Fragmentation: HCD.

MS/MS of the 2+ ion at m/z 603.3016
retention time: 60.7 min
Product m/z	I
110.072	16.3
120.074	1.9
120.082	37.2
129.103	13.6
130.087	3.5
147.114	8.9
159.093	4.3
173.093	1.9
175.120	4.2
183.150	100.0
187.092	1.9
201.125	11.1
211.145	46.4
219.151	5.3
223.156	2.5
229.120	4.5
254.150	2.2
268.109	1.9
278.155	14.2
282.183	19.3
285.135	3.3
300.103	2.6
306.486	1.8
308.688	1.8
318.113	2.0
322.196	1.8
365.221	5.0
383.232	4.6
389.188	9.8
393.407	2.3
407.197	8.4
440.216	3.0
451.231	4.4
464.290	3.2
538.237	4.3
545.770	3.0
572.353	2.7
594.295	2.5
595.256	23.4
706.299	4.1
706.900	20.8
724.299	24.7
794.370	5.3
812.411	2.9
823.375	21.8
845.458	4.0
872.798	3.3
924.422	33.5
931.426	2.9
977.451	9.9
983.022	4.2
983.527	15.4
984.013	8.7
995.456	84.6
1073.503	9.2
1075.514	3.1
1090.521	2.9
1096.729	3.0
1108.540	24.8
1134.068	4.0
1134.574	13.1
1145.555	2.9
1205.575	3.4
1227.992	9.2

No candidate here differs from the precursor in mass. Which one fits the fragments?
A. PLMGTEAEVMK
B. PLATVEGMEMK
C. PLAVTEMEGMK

Choice B, PLATVEGMEMK. In terms of matched b and y ions, the counts are 5 for A, 13 for B and 9 for C.

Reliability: 0.99
Peaks accounted for: 129.10 y1-18, 130.09 y1-17, 147.11 y1, 173.09 internal AT, 183.15 a2, 201.13 internal TV, 211.15 b2, 229.12 internal VE, 278.16 y2, 282.18 b3, 300.10 internal EGM-18, 318.11 internal EGM, 365.22 b4-18, 383.23 b4, 389.19 y3-18, 407.20 y3, 464.29 b5-18, 538.24 y4, 545.77 y10-18(2+), 594.30 precursor-18(2+), 595.26 y5, 706.30 y6-18, 724.30 y6, 823.38 y7, 924.42 y8, 977.45 y9-18, 995.46 y9, 1090.52 y10-18, 1108.54 y10